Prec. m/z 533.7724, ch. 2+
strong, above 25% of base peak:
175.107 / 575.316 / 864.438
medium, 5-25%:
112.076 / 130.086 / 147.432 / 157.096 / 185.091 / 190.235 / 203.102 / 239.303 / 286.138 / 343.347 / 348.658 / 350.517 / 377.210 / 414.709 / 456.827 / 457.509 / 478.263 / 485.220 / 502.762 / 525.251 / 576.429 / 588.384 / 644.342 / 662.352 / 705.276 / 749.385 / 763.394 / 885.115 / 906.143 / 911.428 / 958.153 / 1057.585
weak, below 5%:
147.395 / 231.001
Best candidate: TTTTSPTTTR, probability 99%
Calculated monoisotopic mass: 1065.5302 Da
Error: +0.0 ppm
Cleavages seen: 6 of 9
Precursor neutral mass: 1065.530 Da
Peak labels:
| m/z | ion |
|---|---|
| 175.107 | a2 |
| 185.091 | b2-H2O |
| 203.102 | b2 |
| 286.138 | b3-H2O |
| 377.210 | y3 |
| 478.263 | y4 |
| 525.251 | precursor-NH3++ |
| 575.316 | y5 |
| 644.342 | y6-H2O |
| 662.352 | y6 |
| 763.394 | y7 |
| 864.438 | y8 |

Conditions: Sample details: run type: standard. Fragmentation by HCD. Sample: chemically synthesised peptides.